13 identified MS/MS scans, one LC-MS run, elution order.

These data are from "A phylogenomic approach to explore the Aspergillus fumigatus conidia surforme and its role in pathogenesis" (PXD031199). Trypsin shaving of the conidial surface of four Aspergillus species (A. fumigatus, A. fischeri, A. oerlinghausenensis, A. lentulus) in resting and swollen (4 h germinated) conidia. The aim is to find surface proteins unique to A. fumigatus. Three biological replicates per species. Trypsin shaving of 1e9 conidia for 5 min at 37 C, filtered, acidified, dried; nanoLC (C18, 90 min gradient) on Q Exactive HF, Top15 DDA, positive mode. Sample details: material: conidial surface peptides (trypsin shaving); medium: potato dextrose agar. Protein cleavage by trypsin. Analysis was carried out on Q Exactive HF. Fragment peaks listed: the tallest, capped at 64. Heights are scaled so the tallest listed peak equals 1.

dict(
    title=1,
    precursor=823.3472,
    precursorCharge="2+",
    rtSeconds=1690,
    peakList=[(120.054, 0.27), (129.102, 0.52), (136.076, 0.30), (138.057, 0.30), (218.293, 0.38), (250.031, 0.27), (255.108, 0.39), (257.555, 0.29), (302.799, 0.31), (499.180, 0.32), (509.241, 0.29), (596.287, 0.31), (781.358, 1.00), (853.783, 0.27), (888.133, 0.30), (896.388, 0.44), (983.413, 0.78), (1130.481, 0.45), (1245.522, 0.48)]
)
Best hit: TGNGADFSDGQSGGYGR
Estimated confidence: high, 90%
Matched peaks: y5 (509.241), y6 (596.287), y8 (781.358), y9 (896.388), y10 (983.413), y11 (1130.481), y12 (1245.522), b3-H2O (255.108), b6-NH3 (499.180), imm. Y (136.076)

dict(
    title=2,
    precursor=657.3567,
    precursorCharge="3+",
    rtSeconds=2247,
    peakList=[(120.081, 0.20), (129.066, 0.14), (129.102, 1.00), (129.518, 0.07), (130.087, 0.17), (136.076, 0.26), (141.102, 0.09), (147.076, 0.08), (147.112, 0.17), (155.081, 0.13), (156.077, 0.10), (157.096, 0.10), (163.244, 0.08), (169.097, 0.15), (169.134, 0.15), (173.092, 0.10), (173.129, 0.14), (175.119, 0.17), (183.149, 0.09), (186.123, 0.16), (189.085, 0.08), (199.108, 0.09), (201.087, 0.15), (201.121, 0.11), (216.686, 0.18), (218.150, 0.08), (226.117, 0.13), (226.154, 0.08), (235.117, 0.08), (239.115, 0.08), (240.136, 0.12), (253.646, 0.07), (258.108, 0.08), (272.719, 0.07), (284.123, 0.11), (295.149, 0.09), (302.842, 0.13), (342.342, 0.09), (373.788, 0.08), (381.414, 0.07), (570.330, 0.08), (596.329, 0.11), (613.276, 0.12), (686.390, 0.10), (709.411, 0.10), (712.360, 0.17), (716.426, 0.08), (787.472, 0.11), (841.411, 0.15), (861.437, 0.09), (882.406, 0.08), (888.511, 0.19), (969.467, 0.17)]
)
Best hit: KGPESNVEQITAGKEAIAK
Estimated confidence: very high, 99%
Matched peaks: y1 (147.112), y2 (218.150), y7 (716.426), y8 (787.472), y9 (888.511), b2 (186.123), b7 (712.360), b8 (841.411), b9 (969.467), y1-H2O (129.102), y1-NH3 (130.087), y2-NH3 (201.121), b2-NH3 (169.097), GPE internal (284.123)

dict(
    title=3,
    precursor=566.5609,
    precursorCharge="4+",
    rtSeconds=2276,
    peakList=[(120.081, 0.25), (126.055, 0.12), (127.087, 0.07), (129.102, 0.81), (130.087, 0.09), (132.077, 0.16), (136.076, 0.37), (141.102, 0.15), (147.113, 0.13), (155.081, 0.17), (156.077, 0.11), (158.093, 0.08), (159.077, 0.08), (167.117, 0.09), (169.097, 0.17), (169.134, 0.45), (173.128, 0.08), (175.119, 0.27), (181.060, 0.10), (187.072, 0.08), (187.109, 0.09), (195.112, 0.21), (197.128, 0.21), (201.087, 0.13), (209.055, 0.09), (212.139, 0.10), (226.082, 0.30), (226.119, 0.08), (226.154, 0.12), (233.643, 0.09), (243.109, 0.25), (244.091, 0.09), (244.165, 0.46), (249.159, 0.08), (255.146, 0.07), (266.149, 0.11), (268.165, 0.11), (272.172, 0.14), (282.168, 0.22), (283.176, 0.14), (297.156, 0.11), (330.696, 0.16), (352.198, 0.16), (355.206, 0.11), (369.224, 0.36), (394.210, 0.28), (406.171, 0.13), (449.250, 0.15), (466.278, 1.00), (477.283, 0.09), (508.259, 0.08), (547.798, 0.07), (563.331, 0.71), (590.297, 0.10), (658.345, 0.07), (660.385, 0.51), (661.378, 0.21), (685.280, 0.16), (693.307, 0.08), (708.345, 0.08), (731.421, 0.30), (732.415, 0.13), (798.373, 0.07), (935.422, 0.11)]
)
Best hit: QNDSKEIKPPAQPVAPPPPPR
Estimated confidence: high, 90%
Matched peaks: y1 (175.119), y2 (272.172), y3 (369.224), y4 (466.278), y4²⁺ (233.643), y5 (563.331), y5²⁺ (282.168), y6 (660.385), y6²⁺ (330.696), y7 (731.421), y18⁴⁺ (477.283), b2 (243.109), y1-NH3 (158.093), y2-NH3 (255.146), y3-NH3 (352.198), y4-NH3 (449.250), b2-NH3 (226.082), b6-NH3 (685.280), PA-CO internal (141.102), PP-CO internal (167.117), PA internal (169.097), PV-CO internal (169.134), PP internal (195.112), PV internal (197.128), QP internal (226.119), KP internal (226.154), PPA internal (266.149), PVA internal (268.165), PAQ internal (297.156), PPAQ internal (394.210)

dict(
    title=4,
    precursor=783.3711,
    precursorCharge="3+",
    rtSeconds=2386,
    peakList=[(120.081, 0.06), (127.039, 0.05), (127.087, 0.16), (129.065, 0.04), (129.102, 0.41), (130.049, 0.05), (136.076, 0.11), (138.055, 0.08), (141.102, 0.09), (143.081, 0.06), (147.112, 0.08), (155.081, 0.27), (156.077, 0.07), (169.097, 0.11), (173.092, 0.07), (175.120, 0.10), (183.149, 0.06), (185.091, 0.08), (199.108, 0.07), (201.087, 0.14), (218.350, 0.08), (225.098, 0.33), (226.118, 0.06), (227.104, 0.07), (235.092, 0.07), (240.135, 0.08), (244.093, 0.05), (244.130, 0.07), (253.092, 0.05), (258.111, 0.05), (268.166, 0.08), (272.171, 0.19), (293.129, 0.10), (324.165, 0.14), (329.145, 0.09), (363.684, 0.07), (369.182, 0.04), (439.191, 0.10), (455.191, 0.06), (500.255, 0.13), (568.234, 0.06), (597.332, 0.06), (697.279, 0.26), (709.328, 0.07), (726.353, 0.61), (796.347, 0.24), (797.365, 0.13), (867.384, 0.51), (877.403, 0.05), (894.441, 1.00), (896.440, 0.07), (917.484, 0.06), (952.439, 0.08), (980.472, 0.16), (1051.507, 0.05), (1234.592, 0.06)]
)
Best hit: SHVDEEVAIAEQM[Oxidation]PAPQNNPR
Estimated confidence: very high, 99%
Matched peaks: y1 (175.120), y2 (272.171), y4 (500.255), b2 (225.098), b3 (324.165), b4 (439.191), b5 (568.234), b6 (697.279), b7 (796.347), b8 (867.384), b9 (980.472), b10 (1051.507), y3-NH3 (369.182), AEQ internal (329.145)

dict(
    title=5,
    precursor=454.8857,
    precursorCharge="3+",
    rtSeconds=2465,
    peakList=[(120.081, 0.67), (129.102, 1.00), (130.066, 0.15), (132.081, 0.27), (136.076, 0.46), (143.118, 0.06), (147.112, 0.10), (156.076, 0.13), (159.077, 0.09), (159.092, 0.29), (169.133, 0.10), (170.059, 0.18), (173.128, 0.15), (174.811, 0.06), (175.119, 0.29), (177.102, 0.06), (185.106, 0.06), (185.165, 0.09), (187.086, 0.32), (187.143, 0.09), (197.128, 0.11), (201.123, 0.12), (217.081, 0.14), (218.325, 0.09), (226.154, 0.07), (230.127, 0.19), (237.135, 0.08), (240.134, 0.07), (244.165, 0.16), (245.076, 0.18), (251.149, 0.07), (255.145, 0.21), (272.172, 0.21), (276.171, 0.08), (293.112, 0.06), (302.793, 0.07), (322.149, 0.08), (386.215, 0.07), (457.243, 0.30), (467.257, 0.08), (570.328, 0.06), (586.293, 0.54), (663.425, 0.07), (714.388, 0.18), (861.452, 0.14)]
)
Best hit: AWDEFKEANPR
Estimated confidence: very high, 99%
Matched peaks: y1 (175.119), y2 (272.172), y3 (386.215), y5 (586.293), y6 (714.388), y7 (861.452), y2-NH3 (255.145), a2 (230.127), imm. F (120.081), imm. W (159.092)

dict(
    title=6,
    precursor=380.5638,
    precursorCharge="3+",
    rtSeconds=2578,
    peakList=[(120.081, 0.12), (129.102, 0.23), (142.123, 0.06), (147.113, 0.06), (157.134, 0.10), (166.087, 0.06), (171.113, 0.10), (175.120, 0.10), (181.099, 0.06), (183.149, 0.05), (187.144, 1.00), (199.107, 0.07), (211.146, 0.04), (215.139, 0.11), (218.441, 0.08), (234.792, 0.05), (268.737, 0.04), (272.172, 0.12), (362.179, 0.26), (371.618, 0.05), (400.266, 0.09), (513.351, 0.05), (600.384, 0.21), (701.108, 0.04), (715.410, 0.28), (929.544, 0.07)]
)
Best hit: LPTIDSIKPR
Estimated confidence: very high, 99%
Matched peaks: y1 (175.120), y2 (272.172), y3 (400.266), y4 (513.351), y5 (600.384), y6 (715.410), y8 (929.544), b2 (211.146), a2 (183.149)

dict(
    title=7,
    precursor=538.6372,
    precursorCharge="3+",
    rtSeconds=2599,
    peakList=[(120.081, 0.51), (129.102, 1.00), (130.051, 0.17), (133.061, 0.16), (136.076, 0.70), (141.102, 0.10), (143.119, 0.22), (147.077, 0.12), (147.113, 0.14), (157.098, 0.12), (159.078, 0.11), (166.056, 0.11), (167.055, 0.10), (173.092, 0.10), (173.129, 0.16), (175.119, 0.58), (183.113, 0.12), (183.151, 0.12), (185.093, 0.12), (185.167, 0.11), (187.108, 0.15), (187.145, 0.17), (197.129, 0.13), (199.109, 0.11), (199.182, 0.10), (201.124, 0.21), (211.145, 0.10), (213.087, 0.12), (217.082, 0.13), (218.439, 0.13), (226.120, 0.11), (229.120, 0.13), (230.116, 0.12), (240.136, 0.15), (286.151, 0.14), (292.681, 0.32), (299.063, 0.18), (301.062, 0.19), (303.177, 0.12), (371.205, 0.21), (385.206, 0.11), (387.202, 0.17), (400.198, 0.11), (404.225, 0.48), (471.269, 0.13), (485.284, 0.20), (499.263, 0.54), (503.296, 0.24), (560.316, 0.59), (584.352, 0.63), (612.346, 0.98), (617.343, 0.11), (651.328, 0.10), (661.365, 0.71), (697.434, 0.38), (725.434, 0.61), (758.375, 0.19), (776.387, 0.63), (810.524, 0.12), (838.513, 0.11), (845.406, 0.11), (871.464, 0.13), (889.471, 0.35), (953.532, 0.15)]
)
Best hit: TGGTVVPILSERTQR
Estimated confidence: very high, 98%
Matched peaks: y1 (175.119), y2 (303.177), y3 (404.225), y4 (560.316), y6 (776.387), y7 (889.471), b2 (159.078), b7 (612.346), b9 (838.513), y2-NH3 (286.151), y3-NH3 (387.202), y6-H2O (758.375), y7-H2O (871.464)

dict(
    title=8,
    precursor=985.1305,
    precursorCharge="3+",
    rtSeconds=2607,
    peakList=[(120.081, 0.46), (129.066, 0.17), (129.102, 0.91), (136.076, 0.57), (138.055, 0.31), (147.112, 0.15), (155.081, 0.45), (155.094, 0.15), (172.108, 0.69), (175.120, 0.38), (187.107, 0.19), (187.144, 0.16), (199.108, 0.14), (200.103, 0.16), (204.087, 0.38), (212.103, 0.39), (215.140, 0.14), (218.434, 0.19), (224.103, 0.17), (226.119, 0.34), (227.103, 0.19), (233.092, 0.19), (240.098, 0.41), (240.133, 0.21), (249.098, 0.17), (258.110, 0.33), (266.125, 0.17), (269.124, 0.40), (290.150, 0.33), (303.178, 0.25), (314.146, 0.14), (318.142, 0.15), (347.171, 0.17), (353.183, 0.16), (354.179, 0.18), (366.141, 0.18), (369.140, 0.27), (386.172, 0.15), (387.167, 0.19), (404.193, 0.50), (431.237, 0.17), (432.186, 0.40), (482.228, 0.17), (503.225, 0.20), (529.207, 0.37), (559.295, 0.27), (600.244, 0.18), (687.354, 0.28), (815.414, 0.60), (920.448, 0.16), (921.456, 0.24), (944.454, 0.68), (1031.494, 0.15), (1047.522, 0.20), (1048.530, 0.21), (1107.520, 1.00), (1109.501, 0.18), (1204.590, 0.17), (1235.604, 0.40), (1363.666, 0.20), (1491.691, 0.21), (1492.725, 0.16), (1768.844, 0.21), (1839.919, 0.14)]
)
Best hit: GGPGYNAQEQLAFEQQKYEQQQQQR
Estimated confidence: very high, 98%
Matched peaks: y1 (175.120), y2 (303.178), y3 (431.237), y4 (559.295), y5 (687.354), y6 (815.414), y7 (944.454), y8 (1107.520), y9 (1235.604), y10 (1363.666), y19²⁺ (1204.590), b3 (212.103), b4 (269.124), b5 (432.186), b6-NH3 (529.207), b7-NH3 (600.244), a5 (404.193), GP internal (155.081), AQ-CO internal (172.108), AQ internal (200.103), QE-H2O internal (240.098), QE internal (258.110), NAQ internal (314.146), PGY internal (318.142), PGYNA internal (503.225), imm. F (120.081), imm. Y (136.076)

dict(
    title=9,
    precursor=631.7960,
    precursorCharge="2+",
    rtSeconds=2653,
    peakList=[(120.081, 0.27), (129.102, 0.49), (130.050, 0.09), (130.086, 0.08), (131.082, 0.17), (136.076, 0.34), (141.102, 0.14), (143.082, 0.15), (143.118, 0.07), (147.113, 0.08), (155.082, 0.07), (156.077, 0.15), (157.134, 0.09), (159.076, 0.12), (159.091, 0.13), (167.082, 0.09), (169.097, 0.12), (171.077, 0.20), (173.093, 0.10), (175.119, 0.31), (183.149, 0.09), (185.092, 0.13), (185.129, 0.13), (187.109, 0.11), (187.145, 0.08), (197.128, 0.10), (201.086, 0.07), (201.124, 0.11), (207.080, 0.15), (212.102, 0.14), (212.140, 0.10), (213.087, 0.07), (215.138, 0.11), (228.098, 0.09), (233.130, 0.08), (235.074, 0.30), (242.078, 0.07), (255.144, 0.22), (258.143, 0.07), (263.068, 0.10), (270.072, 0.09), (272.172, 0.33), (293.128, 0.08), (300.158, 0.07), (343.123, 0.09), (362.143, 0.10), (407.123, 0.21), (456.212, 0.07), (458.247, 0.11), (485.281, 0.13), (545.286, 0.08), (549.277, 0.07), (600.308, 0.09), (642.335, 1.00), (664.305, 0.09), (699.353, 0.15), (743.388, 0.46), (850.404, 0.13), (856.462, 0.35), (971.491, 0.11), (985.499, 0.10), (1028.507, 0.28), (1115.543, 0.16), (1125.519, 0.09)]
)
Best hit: M[Oxidation]SGDITPSWPR
Estimated confidence: very high, 99%
Matched peaks: y1 (175.119), y2 (272.172), y3 (458.247), y4 (545.286), y5 (642.335), y6 (743.388), y7 (856.462), y8 (971.491), y9 (1028.507), y10 (1115.543), b2 (235.074), b4 (407.123), y2-NH3 (255.144), y10-H2O²⁺ (549.277), b2-CH4SO (171.077), b3-CH4SO (228.098), b4-CH4SO (343.123), a2 (207.080), PS-H2O internal (167.082), PS internal (185.092), IT-CO internal (187.145), IT-H2O internal (197.128), IT internal (215.138), imm. W (159.091)

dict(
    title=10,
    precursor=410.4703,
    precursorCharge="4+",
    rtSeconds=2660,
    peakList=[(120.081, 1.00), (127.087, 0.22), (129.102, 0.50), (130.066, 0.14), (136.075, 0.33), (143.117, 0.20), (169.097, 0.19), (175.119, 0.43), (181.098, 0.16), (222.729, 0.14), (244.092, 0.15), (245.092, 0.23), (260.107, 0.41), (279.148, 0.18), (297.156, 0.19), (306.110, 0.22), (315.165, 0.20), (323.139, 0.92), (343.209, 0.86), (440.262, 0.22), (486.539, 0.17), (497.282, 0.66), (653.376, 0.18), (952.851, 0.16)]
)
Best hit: DKAPLFNEAGVGPPAR
Estimated confidence: high, 90%
Matched peaks: y1 (175.119), y3 (343.209), y4 (440.262), y5 (497.282), y7 (653.376), b3 (315.165), b3-H2O (297.156), AP internal (169.097), NE internal (244.092), imm. F (120.081)

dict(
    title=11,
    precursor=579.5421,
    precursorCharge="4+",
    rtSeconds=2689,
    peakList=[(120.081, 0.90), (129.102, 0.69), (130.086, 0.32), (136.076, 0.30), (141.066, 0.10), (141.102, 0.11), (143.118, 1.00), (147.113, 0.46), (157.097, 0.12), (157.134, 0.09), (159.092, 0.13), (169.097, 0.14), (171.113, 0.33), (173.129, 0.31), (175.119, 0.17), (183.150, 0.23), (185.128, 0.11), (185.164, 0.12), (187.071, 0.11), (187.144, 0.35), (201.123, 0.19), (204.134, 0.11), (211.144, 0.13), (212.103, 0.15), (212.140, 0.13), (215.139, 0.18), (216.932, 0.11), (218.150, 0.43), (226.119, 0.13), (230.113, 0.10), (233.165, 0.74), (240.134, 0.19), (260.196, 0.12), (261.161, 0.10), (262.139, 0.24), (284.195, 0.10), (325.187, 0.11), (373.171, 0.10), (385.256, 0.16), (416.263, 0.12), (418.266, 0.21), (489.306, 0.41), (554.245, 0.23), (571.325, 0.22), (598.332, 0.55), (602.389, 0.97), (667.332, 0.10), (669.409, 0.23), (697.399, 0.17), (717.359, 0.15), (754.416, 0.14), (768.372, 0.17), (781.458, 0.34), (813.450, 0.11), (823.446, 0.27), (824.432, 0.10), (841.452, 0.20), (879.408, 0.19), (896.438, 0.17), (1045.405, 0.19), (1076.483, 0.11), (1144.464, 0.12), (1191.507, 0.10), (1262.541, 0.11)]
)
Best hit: LRSPSGVGSIVADDDEDRLDAK
Estimated confidence: high, 90%
Matched peaks: y1 (147.113), y2 (218.150), y9 (1076.483), y10 (1191.507), y11 (1262.541), b6 (598.332), b7 (697.399), b8 (754.416), b9 (841.452), y1-H2O (129.102), y1-NH3 (130.086), y2-NH3 (201.123), y17-NH3²⁺ (879.408), b9-H2O (823.446), b9-NH3 (824.432), IVA internal (284.195)
Looks chimeric with: FIQTLYEDK, charge 2, m/z 578.80; its peaks: b2 (261.161), y2 (262.139), y4 (554.245), y5 (667.332), y6 (768.372), y7 (896.438)

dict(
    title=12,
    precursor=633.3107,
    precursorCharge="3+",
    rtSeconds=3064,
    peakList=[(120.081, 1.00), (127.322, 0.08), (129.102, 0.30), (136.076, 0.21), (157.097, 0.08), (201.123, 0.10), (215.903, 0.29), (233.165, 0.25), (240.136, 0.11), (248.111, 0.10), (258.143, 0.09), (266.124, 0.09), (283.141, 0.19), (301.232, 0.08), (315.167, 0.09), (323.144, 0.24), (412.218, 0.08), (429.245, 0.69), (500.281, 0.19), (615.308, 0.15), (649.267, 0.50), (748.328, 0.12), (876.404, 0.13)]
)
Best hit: HGAGPNDVQFFLDAPGQK
Estimated confidence: high, 90%
Matched peaks: y4 (429.245), y5 (500.281), y6 (615.308), b3 (266.124), b4 (323.144), b7 (649.267), b8 (748.328), y1-H2O (129.102), y2-NH3 (258.143), y3-NH3 (315.167), y4-NH3 (412.218), b3-H2O (248.111), PGQ internal (283.141), imm. F (120.081)

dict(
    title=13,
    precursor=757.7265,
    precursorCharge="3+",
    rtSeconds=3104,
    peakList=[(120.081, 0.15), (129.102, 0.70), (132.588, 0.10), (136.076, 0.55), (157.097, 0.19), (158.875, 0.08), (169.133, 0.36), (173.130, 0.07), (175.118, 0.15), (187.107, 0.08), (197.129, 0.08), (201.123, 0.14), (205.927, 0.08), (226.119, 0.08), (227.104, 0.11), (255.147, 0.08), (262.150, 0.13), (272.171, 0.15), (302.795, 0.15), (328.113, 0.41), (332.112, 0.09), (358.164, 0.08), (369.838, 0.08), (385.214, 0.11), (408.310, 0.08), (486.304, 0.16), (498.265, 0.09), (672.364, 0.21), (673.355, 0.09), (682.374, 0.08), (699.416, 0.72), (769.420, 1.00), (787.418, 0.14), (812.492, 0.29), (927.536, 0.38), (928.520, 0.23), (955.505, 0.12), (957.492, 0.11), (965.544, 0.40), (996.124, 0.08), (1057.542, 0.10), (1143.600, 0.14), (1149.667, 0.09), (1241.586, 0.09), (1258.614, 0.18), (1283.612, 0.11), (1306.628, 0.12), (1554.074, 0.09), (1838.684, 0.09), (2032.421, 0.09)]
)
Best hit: KPPFTVEASGYEPVPGETIPR
Estimated confidence: high, 90%
Matched peaks: y1 (175.118), y2 (272.171), y4 (486.304), y6 (672.364), y7 (769.420), y7²⁺ (385.214), y9 (965.544), b9 (957.492), b12 (1306.628), y2-NH3 (255.147), imm. F (120.081), imm. Y (136.076)